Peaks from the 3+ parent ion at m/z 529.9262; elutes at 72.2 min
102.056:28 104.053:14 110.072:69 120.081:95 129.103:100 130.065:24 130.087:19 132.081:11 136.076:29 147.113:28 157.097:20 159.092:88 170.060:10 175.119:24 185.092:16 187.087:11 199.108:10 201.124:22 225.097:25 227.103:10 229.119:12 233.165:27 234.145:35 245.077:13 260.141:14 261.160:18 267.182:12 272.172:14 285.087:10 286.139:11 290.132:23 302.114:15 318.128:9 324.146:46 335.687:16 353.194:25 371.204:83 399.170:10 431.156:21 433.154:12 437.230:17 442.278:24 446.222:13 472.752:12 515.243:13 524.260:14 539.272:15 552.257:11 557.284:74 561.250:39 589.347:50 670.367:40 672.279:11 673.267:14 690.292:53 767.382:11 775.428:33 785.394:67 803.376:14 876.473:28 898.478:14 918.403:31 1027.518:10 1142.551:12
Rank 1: KMWDELDLWHSK
Chance of being right: 0.99
Not ruled out: none in contention
Modified residues: none; Calculated mass: 1586.7551 Da; Share of listed intensity explained: 69%; Backbone bonds with an ion: 10 of 11; From protein: Nesprin-2 (SYNE2, Q8WXH0); Position in protein: 3722-3733; Taxon: Homo sapiens; Neutral mass: 1586.757 Da
Fragment matches: y1 = 147.113; y2 = 234.145; y3 = 371.204; y4 = 557.284; y5 = 670.367; y5²⁺ = 335.687; y6 = 785.394; y7 = 898.478; y8 = 1027.518; y9 = 1142.551; b2 = 260.141; b3 = 446.222; b4 = 561.250; b5 = 690.292; b6 = 803.376; b7 = 918.403; y1-H2O = 129.103; y1-NH3 = 130.087; y3-H2O = 353.194; y4-H2O = 539.272; y6-H2O = 767.382; b5-H2O = 672.279; b5-NH3 = 673.267; internal LD-CO = 201.124; internal HS = 225.097; internal LD = 229.119; internal DE = 245.077; internal MW-CO = 290.132; internal WD = 302.114; internal MW = 318.128; internal WH = 324.146; internal WDE = 431.156; internal MWD = 433.154; internal LWH = 437.230; internal LWHS = 524.260; internal DLWH = 552.257; immonium E = 102.056; immonium M = 104.053; immonium H = 110.072; immonium W = 159.092

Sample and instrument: Sample species: Homo sapiens. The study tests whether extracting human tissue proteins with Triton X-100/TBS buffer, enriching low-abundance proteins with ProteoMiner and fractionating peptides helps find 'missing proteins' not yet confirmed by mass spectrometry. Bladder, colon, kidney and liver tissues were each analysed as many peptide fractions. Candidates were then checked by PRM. Recorded for this sample: material: kidney tissue; method: LC-MS/MS, Q Exactive HF. The protein sample was treated with trypsin for digestion. Fragmentation mode: HCD.